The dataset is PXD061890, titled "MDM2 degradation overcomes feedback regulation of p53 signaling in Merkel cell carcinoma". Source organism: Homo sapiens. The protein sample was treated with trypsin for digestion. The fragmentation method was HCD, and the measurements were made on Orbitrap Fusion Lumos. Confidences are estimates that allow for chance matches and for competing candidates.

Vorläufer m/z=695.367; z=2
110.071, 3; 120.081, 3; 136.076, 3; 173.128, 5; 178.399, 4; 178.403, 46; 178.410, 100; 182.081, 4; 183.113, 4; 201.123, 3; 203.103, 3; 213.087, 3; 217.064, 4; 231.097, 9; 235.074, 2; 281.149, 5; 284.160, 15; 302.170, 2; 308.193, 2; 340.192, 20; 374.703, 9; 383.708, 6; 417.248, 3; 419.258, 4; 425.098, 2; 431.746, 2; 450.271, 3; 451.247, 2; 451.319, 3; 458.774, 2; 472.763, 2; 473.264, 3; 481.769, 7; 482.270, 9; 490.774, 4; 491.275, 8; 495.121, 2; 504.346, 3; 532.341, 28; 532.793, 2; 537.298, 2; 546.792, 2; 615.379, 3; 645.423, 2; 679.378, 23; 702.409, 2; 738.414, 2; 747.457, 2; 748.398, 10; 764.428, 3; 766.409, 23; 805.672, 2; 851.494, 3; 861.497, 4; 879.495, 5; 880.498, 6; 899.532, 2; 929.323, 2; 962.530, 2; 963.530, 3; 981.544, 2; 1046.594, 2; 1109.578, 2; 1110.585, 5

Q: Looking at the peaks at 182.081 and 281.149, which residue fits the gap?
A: For a gap of 99.068, the match is valine (V), with residue mass 99.068.

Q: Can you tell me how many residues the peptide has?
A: Length: 10 residues.

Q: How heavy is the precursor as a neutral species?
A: Subtract 1.00728 from the m/z and multiply the result by 2: 1388.719 Da.

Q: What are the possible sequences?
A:
* (+304.21)-GGIM(+15.99)SLTEVY - confident

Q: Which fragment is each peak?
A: b3 = 532.34; b4 = 679.38; b5 = 766.41; int SLT-H2O = 284.16; b5-H2O = 748.40; b6 = 879.50; y2 = 281.15; b2 = 419.26; y1 = 182.08; imm(Y) = 136.08; a3 = 504.35; a6 = 851.49; b4-CH4SO = 615.38; int SLT = 302.17; a5 = 738.41; b8 = 1109.58; b7-H2O = 962.53; b5-CH4SO = 702.41

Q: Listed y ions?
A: y1 and y2.

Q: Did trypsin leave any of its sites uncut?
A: It has none.

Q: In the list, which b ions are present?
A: b2, b3, b4, b5, b6 and b8.